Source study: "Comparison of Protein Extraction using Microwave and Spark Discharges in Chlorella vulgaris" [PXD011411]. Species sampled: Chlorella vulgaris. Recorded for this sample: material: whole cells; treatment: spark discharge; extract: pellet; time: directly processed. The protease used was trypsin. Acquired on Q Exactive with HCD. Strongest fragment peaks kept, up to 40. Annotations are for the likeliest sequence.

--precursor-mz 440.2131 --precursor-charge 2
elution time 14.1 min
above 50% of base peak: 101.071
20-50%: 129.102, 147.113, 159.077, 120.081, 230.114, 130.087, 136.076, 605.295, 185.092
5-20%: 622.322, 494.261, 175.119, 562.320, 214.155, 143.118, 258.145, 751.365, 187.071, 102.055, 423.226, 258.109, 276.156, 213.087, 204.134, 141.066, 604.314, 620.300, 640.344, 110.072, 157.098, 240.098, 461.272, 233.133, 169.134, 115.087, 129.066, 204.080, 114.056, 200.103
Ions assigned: a1 101.071, y1-18 129.102, y1 147.113, imm(F) 120.081, a2 230.114, y1-17 130.087, y5-17 605.295, y5 622.322, y4 494.261, y2-18 258.145, y6 751.365, imm(E) 102.055, y3 423.226, b2 258.109, y2 276.156, y5-18 604.314, b2-18 240.098, b1 129.066, int QA 200.103
Best candidate: [Carbamidomethyl]-AEQAFEK
Match probability: 85%
Other contenders: none in contention
Molecular formula: C38H58N10O14
Explained intensity: 62%
Cleavages seen: 6 of 6
Source protein: Uncharacterized protein (D9Q98_005815, A0A9D4TWF4)
Position in protein: 69-75
Protein's organism: Chlorella vulgaris
Neutral mass: 878.412 Da